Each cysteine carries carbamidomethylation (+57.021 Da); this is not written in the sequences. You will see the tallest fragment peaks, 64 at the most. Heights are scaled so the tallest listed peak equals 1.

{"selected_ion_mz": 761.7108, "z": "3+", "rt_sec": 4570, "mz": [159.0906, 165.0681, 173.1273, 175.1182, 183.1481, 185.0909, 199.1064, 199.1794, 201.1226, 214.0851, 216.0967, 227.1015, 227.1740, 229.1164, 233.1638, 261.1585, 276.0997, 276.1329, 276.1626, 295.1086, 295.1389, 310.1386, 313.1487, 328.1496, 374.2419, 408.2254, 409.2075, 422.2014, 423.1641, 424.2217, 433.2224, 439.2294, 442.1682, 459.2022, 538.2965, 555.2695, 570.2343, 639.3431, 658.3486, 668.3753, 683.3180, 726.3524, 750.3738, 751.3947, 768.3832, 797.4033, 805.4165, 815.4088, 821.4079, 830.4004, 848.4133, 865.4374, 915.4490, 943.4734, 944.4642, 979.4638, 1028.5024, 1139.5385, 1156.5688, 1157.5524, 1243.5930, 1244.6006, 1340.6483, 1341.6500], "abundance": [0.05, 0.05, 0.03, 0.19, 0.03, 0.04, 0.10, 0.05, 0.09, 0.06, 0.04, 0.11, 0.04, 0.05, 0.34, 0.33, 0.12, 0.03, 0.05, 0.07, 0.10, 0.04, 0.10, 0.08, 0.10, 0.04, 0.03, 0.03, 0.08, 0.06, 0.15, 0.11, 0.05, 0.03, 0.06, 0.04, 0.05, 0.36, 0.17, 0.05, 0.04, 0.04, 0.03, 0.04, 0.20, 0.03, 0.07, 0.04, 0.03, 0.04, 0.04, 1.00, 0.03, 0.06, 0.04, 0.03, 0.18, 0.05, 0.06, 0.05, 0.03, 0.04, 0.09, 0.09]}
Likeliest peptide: FLLFFM(ox)QPSQYPETVYTR
Assignment confidence: secure, 99%
Molecular formula: C109H155N23O29S
Mass error: +1.0 ppm
Share of listed intensity explained: 82%
Protein: Solute carrier protein 4 family (ptSLC4-1, L8B0B5)
Measured neutral mass: 2282.111 Da
Fragment annotation:
  175.1182 y1
  276.1626 y2
  439.2294 y3
  538.2965 y4
  639.3431 y5
  768.3832 y6
  865.4374 y7
  433.2224 y7++
  1028.5024 y8
  1156.5688 y9
  1243.5930 y10
  1340.6483 y11
  261.1585 b2
  374.2419 b3
  668.3753 b5
  815.4088 b6
  943.4734 b7
  422.2014 y3-NH3
  750.3738 y6-H2O
  848.4133 y7-NH3
  424.2217 y7-H2O++
  1139.5385 y9-NH3
  726.3524 y12-NH3++
  797.4033 b6-H2O
  233.1638 a2
  173.1273 internal TV-CO
  185.0909 internal PS
  199.1064 internal PE-CO
  199.1794 internal LL-CO
  201.1226 internal TV
  216.0967 internal SQ
  227.1015 internal PE
  227.1740 internal LL
  276.0997 internal M(ox)Q
  295.1086 internal FM(ox)
  295.1389 internal QPS-H2O
  310.1386 internal PET-H2O
  313.1487 internal QPS
  328.1496 internal PET
  408.2254 internal LFF
  570.2343 internal FFM(ox)Q
  1244.6006 y10 isotope
  1341.6500 y11 isotope

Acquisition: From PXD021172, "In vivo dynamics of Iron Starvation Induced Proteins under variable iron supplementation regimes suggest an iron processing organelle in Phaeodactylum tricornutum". Organism: Phaeodactylum tricornutum. Recorded for this sample: material: cells. The digestion used trypsin. The mass spectrometer was Q Exactive Plus.